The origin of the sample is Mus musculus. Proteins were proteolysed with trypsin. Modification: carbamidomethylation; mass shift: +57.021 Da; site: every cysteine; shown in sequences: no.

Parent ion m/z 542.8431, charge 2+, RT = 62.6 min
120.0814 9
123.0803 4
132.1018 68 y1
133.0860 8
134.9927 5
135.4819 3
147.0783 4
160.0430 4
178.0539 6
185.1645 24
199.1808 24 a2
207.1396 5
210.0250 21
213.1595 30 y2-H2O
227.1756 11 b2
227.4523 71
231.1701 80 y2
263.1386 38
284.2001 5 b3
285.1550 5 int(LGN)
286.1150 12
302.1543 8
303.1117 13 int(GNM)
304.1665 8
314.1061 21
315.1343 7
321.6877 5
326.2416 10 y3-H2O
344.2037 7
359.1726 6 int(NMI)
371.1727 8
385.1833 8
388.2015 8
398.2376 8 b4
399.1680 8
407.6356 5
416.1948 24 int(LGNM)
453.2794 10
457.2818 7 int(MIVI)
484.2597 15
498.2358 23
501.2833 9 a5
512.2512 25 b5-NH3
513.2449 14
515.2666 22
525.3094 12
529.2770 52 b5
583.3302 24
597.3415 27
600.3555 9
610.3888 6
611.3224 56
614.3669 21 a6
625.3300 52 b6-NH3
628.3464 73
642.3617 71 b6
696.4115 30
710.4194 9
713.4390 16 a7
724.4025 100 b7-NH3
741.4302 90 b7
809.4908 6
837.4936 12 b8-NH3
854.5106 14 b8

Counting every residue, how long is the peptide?
The peptide has 10 residues.

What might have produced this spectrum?
LLGNMIVIVL [95%]

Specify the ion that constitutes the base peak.
For m/z 724.4025, the assignment is b7-NH3: the first 7 residues (LLGNMIV), charge 1+ after loss of ammonia.

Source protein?
Hemoglobin subunit beta-1 (Hbb-b1, P02088), residues 106 to 115 (shared; other genes: 6).

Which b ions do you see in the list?
b2, b3, b4, b5, b6, b7 and b8.

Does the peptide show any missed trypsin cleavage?
No missed sites.